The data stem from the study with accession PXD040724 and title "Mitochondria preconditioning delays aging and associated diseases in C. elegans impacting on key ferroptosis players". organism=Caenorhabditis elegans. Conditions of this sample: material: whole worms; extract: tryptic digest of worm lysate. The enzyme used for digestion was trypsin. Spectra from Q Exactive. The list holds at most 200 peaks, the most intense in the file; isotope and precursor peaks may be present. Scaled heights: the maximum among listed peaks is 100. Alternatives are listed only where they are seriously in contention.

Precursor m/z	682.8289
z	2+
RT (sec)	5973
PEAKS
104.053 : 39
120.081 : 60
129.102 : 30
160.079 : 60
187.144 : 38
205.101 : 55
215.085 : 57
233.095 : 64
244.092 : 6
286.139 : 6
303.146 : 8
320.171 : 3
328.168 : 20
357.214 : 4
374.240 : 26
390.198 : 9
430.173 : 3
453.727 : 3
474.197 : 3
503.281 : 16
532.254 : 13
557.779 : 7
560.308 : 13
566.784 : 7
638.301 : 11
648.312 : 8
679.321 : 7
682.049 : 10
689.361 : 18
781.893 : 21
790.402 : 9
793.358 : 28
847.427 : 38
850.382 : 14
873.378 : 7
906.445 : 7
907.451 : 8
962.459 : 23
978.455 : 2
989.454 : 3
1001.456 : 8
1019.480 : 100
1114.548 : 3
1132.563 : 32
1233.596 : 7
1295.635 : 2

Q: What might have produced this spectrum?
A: MTIGDGTWENLK - 99%

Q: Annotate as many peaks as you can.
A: 104.05 is imm. M; 129.10 is y1-H2O; 205.10 is a2; 215.09 is b2-H2O; 233.10 is b2; 244.09 is int(EN); 286.14 is int(IGD); 328.17 is b3-H2O; 357.21 is y3-NH3; 374.24 is y3; 430.17 is int(WEN); 474.20 is int(GTWE); 503.28 is y4; 557.78 is y10-H2O(2+); 566.78 is y10(2+); 689.36 is y5; 790.40 is y6; 847.43 is y7; 962.46 is y8; 1019.48 is y9; 1114.55 is y10-H2O; 1132.56 is y10

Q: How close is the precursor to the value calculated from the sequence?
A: Referenced to the computed m/z of 682.8294, the error is -0.7 ppm.